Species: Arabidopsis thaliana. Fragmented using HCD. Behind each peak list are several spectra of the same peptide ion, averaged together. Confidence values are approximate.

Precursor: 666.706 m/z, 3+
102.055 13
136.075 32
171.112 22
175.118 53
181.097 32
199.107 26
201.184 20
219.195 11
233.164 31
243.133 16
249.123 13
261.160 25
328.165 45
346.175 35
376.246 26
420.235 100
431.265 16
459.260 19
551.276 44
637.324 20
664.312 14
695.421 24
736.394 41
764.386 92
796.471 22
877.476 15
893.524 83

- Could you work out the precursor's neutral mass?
  1997.096 Da, calculated as (m/z − 1.00728) × 3.

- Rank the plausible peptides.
  * [+304.2054]-DMNVIEVPTFLFIR (99%)

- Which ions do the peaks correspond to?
  b1: 420.235
b4: 764.386
y7: 893.524
y1: 175.118
int. PTF-H2O: 328.165
b2: 551.276
a4: 736.394
int. PTF: 346.175
int. PT-H2O: 181.097
int. FL-CO: 233.164
int. PT: 199.107
int. FL: 261.160
y5: 695.421
y6: 796.471
int. PT-CO: 171.112
a3: 637.324
int. PTFL: 459.260
int. IE: 243.133
b5: 877.476
immonium E: 102.055
int. TF: 249.123

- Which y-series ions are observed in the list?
  y1, y5, y6 and y7.

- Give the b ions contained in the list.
  b1, b2, b4 and b5.